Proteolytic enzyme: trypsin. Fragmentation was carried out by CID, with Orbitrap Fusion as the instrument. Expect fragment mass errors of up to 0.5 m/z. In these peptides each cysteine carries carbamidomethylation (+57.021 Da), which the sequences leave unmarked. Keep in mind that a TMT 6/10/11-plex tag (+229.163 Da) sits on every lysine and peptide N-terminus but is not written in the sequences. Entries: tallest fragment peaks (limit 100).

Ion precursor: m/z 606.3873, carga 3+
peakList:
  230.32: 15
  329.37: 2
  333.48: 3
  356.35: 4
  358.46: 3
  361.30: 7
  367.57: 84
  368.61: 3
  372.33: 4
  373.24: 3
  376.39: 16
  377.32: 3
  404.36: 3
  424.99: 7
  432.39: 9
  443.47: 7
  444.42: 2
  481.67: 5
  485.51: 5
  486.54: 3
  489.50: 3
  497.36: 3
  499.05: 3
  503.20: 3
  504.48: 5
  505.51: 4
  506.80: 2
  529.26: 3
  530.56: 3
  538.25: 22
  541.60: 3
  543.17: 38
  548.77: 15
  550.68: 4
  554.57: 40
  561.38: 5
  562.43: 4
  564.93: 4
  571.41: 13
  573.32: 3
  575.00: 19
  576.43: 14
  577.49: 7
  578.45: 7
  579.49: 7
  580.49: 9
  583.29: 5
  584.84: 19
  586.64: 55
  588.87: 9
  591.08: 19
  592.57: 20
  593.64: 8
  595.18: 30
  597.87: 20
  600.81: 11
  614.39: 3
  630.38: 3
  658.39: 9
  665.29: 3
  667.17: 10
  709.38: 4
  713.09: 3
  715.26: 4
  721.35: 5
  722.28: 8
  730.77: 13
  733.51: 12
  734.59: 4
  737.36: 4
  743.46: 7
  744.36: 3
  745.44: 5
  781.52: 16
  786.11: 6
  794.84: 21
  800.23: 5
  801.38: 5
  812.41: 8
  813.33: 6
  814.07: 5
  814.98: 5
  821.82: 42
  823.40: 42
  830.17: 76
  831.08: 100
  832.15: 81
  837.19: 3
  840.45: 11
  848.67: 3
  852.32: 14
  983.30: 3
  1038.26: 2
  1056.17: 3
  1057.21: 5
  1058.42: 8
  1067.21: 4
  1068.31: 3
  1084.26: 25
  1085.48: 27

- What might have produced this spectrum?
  {"VREELIDKK": "99%"}

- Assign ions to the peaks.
  376.39 = y1, 733.51 = y2, 367.57 = y2²⁺, 848.67 = y3, 538.25 = y5²⁺, 667.17 = y7²⁺, 329.37 = b1, 614.39 = b3, 743.46 = b4, 543.17 = b7²⁺, 377.32 = y1 iso1, 734.59 = y2 iso1, 744.36 = b4 iso1

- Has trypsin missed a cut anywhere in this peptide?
  Missed cleavages: 2; C-terminal to R2 and K8.

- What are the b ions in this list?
  b1, b3, b4 and b7.